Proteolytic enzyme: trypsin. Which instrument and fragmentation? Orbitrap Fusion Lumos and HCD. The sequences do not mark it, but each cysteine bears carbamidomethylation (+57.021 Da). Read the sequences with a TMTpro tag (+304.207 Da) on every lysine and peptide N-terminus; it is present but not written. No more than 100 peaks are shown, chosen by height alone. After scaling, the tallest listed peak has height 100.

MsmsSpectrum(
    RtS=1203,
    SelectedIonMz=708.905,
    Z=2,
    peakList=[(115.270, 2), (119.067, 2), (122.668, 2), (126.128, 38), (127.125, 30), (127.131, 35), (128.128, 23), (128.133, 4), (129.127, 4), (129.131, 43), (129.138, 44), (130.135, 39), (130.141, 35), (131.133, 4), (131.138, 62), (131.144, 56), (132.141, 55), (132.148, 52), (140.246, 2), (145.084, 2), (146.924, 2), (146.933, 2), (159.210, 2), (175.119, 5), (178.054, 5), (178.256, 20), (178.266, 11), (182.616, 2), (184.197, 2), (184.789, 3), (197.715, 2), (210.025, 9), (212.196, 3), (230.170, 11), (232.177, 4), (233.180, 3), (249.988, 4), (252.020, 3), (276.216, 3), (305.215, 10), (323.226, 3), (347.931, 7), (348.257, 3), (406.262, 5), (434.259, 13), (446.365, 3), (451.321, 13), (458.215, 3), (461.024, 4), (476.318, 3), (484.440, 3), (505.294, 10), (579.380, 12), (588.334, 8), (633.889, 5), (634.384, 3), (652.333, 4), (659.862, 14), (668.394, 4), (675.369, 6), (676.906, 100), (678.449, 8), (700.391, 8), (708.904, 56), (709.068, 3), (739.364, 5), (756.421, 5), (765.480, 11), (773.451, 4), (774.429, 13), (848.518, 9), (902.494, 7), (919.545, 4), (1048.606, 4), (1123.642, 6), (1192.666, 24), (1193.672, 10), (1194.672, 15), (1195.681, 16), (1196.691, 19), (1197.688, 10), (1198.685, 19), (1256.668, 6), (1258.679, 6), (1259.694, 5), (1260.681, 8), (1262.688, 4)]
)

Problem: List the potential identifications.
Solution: EAM[+15.9949]SVQK - 0.99

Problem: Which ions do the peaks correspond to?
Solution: reporter ion = 126.128, reporter ion = 127.125, reporter ion = 127.131, reporter ion = 128.128, reporter ion = 128.133, reporter ion = 129.127, reporter ion = 129.131, reporter ion = 129.138, reporter ion = 130.135, reporter ion = 130.141, reporter ion = 131.133, reporter ion = 131.138, reporter ion = 131.144, reporter ion = 132.141, reporter ion = 132.148, cleaved tag = 305.215, a1 = 406.262, b1 = 434.259, y1 = 451.321, b2 = 505.294, y2 = 579.380, b3-CH4SO = 588.334, b3 = 652.333, b4-CH4SO = 675.369, prec-CH4SO++ = 676.906, y3 = 678.449, prec-NH3++ = 700.391, prec++ = 708.904, b4 = 739.364, y4 = 765.480, b5-CH4SO = 774.429, y5-CH4SO = 848.518, b6-CH4SO = 902.494